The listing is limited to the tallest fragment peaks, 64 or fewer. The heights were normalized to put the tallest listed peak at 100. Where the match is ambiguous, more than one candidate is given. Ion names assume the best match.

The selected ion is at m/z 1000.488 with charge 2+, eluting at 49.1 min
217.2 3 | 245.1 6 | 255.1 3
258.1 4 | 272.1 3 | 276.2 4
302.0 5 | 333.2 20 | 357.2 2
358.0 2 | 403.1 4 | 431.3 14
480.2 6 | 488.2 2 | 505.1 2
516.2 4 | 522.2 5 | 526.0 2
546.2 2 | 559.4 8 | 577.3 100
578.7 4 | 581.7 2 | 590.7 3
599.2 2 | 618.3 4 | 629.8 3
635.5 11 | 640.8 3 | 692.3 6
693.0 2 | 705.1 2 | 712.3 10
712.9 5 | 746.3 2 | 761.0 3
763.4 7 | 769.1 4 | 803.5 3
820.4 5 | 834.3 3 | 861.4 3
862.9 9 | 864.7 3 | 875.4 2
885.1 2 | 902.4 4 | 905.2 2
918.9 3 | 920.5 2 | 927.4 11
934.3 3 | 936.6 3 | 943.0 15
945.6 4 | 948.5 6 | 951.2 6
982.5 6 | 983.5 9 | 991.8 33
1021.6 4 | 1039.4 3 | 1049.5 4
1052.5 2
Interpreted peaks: {"y(2)": 276.2, "y(3)": 333.2, "y(4)": 480.2, "y(5)": 577.3, "y(6)": 692.3, "y(9)": 1052.5, "y(16)^2": 943.0, "b(2)": 272.1, "b(4)": 522.2, "b(5)": 635.5, "b(6)": 763.4, "b(8)": 948.5, "b(9)": 1049.5, "b(12)^2": 712.3, "b(15)^2": 862.9, "b(16)^2": 927.4, "y(2)-18": 258.1, "y(5)-18": 559.4, "b(2)-17": 255.1, "b(4)-17": 505.1, "b(5)-17": 618.3, "b(6)-17": 746.3, "a(3)": 357.2, "a(8)": 920.5, "p-18^2": 991.8}
Likeliest peptide: DRLHLQGQTMQDPFGEK
Confidence: 0.99
Modifications: none | Elemental formula: C85H134N26O28S | Monoisotopic mass: 1998.9582 Da | Explained intensity: 66% | Protein: Ubiquitin-conjugating enzyme E2 Z (Ube2z, Q3UE37) | Protein positions: 290-306 | Taxon: Mus musculus | Neutral mass: 1998.961 Da | Order not shown by the fragments: L3-H4, G7-Q8, M10-Q11

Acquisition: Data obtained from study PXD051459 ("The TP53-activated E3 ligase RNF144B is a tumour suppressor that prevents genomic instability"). The sample is from Mus musculus. Recorded for this sample: material: oncogene-expressing (E1A, HRas G12V) mouse embryonic fibroblasts; genotype: Rnf144b knockdown (shRNA); medium: DMEM with 10% FBS. The sample was digested using trypsin. Recorded with HCD fragmentation (instrument: Orbitrap Eclipse). MS2 resolution: low (0.5 m/z tolerance).